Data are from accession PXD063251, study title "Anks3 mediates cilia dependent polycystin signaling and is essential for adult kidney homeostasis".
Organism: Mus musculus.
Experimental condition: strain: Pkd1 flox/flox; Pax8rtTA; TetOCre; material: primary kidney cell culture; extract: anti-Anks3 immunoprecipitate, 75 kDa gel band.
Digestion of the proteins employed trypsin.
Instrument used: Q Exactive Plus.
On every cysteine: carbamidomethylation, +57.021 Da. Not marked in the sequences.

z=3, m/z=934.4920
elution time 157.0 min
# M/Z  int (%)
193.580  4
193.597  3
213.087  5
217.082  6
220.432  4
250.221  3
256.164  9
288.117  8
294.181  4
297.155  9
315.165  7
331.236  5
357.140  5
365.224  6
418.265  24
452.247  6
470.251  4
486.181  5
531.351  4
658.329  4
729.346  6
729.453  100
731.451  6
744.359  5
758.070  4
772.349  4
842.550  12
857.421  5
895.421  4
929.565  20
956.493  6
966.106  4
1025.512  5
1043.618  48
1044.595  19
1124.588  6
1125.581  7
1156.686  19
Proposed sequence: no reliable match